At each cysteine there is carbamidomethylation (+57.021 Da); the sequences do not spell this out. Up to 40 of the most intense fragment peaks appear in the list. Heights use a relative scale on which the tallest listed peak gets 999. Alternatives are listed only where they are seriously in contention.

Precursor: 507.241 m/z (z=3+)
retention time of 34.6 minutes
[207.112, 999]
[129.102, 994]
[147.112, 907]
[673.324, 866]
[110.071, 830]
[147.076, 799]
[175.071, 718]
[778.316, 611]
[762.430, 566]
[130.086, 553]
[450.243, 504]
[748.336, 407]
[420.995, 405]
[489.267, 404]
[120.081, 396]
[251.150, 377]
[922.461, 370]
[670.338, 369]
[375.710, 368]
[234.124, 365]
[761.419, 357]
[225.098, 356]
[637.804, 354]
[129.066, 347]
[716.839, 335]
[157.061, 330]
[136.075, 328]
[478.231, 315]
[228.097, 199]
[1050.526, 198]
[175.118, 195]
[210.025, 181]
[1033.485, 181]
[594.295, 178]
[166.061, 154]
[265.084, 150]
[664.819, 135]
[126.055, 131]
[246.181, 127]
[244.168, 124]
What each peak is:
- 147.112: y1 +K
- 246.181: y2 +V
- 375.710: y6++
- 922.461: y8 +GD
- 1050.526: y9 +Q
- 594.295: y10++ +H
- 637.804: y11++ +S
- 673.324: y12++ +A
- 716.839: y13++ +S
- 478.231: y13+++
- 175.071: b2 +SS
- 129.102: y1-H2O
- 130.086: y1-NH3
- 1033.485: y9-NH3
- 664.819: y12-NH3++
- 157.061: b2-H2O
- 228.097: b3-H2O
- 147.076: a2
- 225.098: internal-SH
- 110.071: immonium H
- 120.081: immonium F
Call: SSASHQGDDKNFVK
Confidence in the match: almost certain
Mods: none
Elemental formula: C63H98N20O24
Calculated monoisotopic mass: 1518.7063 Da
Bond coverage: 9 of 13
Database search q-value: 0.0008
Neutral mass: 1518.701 Da

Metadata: The material is from Drosophila melanogaster. Proteolysis was carried out with trypsin. Tandem mass spectra were obtained on Q Exactive.